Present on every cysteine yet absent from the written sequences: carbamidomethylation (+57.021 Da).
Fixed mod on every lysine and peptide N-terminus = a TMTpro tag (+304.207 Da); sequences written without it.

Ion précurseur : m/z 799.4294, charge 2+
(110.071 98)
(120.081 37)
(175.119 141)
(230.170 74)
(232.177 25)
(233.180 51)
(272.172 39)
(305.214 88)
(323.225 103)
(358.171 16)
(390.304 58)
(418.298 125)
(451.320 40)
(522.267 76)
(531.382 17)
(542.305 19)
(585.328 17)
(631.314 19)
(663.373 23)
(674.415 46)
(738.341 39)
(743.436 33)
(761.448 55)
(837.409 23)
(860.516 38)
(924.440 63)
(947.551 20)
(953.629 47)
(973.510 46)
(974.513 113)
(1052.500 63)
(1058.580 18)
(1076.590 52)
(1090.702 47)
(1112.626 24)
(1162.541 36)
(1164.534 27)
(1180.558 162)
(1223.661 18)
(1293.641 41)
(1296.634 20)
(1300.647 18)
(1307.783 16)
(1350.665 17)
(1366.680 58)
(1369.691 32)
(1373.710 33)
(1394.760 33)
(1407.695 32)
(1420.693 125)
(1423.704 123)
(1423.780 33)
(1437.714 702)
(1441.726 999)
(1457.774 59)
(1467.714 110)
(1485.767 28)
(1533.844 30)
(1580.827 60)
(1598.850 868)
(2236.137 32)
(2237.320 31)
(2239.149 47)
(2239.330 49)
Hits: {"IQQSVSEFAER": "firm"}
Calculated monoisotopic mass: 1596.8432 Da
Matched intensity: 21%
Cleavages seen: 9 of 10
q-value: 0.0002
Protein: Spectrin repeat containing nuclear envelope protein 1 (Syne1, A0ABK0LEP2)
Location: 1552-1562
Organism: Rattus norvegicus
What each peak is:
  175.119 y1+
  522.267 y4+
  738.341 y6+
  837.409 y7+
  924.440 y8+
  1052.500 y9+
  1180.558 y10+
  418.298 b1+
  674.415 b3+
  761.448 b4+
  860.516 b5+
  947.551 b6+
  1076.590 b7+
  1223.661 b8+
  358.171 y3-NH3+
  1162.541 y10-H2O+
  743.436 b4-H2O+
  1058.580 b7-H2O+
  390.304 a1+
  120.081 immonium F
  305.214 whole tag

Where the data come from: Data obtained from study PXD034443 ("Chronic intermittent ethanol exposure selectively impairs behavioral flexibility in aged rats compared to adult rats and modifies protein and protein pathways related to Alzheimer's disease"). Organism: Rattus norvegicus. Sample conditions: material: hippocampus; time: aged (70 weeks old at start); tmt mix: ethanol gavage and water gavage rats; fraction: 20. Digestion was done with trypsin. Instrument | Q Exactive HF.